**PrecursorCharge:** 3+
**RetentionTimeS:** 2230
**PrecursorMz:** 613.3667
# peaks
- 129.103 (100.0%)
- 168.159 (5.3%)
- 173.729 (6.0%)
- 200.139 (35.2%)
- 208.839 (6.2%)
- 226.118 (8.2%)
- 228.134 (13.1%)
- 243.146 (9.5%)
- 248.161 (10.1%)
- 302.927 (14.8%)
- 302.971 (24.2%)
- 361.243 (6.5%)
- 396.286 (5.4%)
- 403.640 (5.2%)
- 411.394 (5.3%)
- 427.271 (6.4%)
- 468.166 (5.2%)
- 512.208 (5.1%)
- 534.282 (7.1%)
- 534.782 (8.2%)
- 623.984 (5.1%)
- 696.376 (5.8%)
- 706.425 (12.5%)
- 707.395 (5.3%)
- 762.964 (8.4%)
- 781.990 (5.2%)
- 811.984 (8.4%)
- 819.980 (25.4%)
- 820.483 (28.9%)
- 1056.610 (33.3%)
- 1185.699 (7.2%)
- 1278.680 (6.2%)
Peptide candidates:
#1 AKNILNKPEVNQKLTK | 90%
Mass error: -0.1 ppm | Share of listed intensity explained: 61% | Bonds covered: 6 of 15 | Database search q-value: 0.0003 | From protein: Kinesin-like protein KIF11 (KIF11, P52732) | Residues whose order the peaks leave open: A1-K2, L5-K7, P8-K13, T15-K16
Peak identities: {"y2": 248.161, "y3": 361.243, "y9": 1056.610, "y12^2": 706.425, "y13^2": 762.964, "y14^2": 819.980, "b2": 200.139, "b4": 427.271, "y1-H2O": 129.103, "y14^2+i": 820.483}

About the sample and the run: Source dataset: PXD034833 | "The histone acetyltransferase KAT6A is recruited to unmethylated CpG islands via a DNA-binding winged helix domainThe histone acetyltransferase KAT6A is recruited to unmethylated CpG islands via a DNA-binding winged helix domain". The origin of the sample is Homo sapiens. Sample details: strain: HEK293; material: cells; extract: FLAG immunoprecipitation. The proteins were cleaved with trypsin. The mass spectrometer used was Q Exactive HF, with HCD as the fragmentation method.